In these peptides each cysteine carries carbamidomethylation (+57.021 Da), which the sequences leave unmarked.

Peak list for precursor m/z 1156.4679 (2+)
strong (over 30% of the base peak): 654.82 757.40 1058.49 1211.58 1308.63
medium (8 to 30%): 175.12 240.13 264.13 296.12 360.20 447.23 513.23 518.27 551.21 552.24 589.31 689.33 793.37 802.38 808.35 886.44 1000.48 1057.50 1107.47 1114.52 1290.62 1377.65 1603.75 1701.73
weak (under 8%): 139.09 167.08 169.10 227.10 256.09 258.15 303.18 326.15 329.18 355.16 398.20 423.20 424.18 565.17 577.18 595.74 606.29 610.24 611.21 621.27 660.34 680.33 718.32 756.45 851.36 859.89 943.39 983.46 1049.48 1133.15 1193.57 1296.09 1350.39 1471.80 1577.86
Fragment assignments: internal-PA 169.10, y1 175.12, internal-PE 227.10, b3-H2O 240.13, b3 258.15, y2 303.18, internal-PGGN 326.15, b4 329.18, y3 360.20, b5-H3PO4 398.20, internal-PPGGN 423.20, y4 447.23, b6-H3PO4 513.23, y5 518.27, internal-PPGGNE 552.24, y6 589.31, y13++ 606.29, b6 611.21, y14++ 654.82, y7 660.34, y15-H3PO4++ 689.33, y8 757.40, y17-H3PO4++ 802.38, y17++ 851.36, y18-H3PO4++ 859.89, y9 886.44, y19-H3PO4++ 943.39, y10-NH3 983.46, y10 1000.48, y11 1057.50, prec-H3PO4++ 1107.47, y12 1114.52, y13-H2O 1193.57, y13 1211.58, y14-H2O 1290.62, y14 1308.63, y15-H3PO4 1377.65, y17-H3PO4 1603.75, y17 1701.73
Best match: ASVAS(ph)DPES(ph)PPGGNEPAAASGQR
Confidence in the match: 99%
Precursor error: +2.5 ppm
Matched intensity: 76%
Backbone bonds with an ion: 17 of 22
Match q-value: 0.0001
Protein match: mRNA cap guanine-N(7) methyltransferase (Rnmt, Q9D0L8)
Taxon: Mus musculus

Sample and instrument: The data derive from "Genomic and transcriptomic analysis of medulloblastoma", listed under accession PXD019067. Sample source (organism): Mus musculus. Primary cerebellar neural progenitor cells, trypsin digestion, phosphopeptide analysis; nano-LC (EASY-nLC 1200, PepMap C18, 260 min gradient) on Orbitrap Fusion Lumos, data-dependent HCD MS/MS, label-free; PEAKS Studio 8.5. Conditions of this sample: material: cerebellar neural progenitor cells (primary culture); extract: phosphopeptides. Cleavage enzyme: trypsin.